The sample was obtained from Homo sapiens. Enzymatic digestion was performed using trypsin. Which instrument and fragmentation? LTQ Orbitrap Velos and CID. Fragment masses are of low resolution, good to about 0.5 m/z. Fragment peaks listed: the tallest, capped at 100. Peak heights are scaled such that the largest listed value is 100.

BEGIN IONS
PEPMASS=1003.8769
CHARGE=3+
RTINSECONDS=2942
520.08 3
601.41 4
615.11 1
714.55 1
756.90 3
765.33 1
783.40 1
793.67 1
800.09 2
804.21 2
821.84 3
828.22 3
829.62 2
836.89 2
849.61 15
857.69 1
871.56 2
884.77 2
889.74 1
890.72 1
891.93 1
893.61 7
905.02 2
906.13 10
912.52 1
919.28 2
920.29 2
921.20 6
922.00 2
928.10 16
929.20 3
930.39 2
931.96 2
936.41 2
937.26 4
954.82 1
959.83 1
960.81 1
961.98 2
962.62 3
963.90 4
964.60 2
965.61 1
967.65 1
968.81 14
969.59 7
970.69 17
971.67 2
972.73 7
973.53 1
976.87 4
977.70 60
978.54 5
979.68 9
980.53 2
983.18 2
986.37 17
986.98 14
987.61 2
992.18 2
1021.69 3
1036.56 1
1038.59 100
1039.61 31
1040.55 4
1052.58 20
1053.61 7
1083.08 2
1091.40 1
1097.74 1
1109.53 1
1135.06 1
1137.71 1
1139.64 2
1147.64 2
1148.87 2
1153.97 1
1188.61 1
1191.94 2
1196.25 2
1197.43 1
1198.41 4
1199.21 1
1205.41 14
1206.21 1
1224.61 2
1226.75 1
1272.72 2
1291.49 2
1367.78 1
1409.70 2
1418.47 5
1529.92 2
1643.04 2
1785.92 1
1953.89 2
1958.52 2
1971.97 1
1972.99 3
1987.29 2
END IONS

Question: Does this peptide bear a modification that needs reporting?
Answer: Yes. What should be reported: methylation on E15.

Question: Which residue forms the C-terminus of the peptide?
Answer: Arginine, written R.

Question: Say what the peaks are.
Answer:
ion	m/z
y5	601.41
y9	1038.59
y9^2+	520.08
y11	1224.61
b8	979.68
b13	1529.92
b16^2+	937.26
b17^2+	986.37
b21^2+	1205.41
b25^2+	1418.47
y9-NH3	1021.69
b8-NH3	962.62
b16-H2O^2+	928.10
b17-H2O^2+	977.70
b21-H2O^2+	1196.25
b8 iso1	980.53
y9 iso1	1039.61

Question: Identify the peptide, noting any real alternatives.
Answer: LNNLTFLYLDHNALE[Methyl]SVPLNLPESLR
Conf.: 0.90
Close rivals: none found

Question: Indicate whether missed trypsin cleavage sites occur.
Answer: None were missed.